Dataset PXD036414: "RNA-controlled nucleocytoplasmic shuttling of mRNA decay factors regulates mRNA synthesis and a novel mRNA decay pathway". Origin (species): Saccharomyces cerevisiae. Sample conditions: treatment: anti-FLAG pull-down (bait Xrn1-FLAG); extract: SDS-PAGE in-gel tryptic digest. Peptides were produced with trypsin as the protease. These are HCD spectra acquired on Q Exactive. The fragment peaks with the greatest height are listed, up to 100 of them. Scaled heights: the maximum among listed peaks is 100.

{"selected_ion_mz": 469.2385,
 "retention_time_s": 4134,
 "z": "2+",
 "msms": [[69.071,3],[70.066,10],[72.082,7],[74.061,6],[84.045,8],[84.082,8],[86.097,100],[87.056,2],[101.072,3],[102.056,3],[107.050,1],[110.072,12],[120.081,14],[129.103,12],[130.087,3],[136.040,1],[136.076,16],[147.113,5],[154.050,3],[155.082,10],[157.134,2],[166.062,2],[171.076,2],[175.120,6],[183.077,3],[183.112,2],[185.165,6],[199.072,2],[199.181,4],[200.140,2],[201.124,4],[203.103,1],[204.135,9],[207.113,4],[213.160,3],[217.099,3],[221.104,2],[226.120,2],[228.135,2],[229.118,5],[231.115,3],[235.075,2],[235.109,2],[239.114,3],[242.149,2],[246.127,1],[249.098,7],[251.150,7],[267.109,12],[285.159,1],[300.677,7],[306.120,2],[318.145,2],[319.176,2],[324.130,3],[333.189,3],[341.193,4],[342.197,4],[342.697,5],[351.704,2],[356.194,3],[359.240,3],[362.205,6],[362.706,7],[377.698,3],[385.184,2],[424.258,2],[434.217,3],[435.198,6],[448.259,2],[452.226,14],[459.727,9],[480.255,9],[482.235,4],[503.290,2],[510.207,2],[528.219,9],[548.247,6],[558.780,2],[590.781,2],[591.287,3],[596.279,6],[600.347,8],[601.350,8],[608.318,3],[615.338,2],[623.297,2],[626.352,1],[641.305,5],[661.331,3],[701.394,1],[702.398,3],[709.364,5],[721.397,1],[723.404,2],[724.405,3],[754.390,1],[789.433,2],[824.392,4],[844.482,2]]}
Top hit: IDINYSGR
Probability: 90%
PTMs: none; Theoretical neutral mass: 936.4665 Da; Error: -4.3 ppm; Explained intensity: 29%; Cleavages seen: 6 of 7; Taxon: Saccharomyces cerevisiae; Order not fixed by the main ion series: S6-G7
Peak annotations: y1 = 175.12, y3 = 319.18, y4 = 482.24, y5 = 596.28, y6 = 709.36, y7 = 824.39, b2 = 229.12, a2 = 201.12, L/I immonium = 86.10, N immonium = 87.06, Y immonium = 136.08